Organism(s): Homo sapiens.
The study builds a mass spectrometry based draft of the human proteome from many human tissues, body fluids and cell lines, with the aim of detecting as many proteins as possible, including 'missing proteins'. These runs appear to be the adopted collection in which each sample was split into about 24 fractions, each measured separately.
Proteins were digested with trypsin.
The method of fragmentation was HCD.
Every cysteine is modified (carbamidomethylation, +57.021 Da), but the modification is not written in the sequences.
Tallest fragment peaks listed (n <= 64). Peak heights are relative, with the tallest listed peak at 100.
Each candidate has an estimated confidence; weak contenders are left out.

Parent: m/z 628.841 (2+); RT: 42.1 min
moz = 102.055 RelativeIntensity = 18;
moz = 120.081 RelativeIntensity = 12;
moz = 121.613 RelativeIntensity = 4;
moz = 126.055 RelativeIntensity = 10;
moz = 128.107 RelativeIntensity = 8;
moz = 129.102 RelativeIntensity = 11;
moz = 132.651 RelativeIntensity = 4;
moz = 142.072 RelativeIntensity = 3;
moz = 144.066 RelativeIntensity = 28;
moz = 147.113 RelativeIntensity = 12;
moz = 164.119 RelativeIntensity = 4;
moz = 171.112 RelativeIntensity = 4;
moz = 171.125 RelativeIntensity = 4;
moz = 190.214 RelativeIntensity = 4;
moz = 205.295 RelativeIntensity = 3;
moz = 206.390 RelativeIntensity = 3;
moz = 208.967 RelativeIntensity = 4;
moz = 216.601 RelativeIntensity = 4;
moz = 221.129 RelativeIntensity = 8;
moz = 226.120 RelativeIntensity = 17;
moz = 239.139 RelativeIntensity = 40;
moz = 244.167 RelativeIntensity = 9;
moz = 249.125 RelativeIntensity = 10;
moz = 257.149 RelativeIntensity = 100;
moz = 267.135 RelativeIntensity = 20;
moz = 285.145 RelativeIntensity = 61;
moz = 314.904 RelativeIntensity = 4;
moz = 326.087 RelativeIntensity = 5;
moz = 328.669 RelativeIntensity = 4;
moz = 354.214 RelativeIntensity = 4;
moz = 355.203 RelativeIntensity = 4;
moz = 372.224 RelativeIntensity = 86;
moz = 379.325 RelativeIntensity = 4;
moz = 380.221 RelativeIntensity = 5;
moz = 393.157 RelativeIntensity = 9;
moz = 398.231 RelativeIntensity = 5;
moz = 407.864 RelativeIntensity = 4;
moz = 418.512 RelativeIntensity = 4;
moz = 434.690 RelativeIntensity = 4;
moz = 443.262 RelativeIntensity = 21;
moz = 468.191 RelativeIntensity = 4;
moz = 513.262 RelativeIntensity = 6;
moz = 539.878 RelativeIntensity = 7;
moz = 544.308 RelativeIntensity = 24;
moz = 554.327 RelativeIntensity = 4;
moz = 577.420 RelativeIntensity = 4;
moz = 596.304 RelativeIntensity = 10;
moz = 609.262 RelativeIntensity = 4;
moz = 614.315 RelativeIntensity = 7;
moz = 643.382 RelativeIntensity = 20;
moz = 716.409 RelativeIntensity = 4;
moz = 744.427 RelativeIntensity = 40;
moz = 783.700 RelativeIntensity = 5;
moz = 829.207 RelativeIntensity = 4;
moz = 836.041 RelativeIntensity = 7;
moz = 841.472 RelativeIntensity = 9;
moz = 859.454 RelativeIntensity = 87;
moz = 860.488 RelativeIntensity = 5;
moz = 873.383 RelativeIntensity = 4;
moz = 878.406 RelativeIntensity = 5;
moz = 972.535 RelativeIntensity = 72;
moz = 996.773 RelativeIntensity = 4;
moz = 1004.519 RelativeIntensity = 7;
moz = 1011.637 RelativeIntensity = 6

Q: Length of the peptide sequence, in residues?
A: 11 amino acid residues.

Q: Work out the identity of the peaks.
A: 147.113 -> y1; 372.224 -> y3; 443.262 -> y4; 544.308 -> y5; 643.382 -> y6; 744.427 -> y7; 859.454 -> y8; 972.535 -> y9; 285.145 -> b2; 398.231 -> b3; 513.262 -> b4; 129.102 -> y1-H2O; 354.214 -> y3-H2O; 355.203 -> y3-NH3; 267.135 -> b2-H2O; 380.221 -> b3-H2O; 144.066 -> a1; 257.149 -> a2; 226.120 -> internal PQ; 102.055 -> immonium E

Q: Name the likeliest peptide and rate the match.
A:
  [+42.0106]-ELLDTVTAPQK 99%

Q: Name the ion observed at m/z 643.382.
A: The ion y6 accounts for m/z 643.382: the last 6 residues (VTAPQK), charge 1+.

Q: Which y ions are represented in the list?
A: y1, y3, y4, y5, y6, y7, y8 and y9.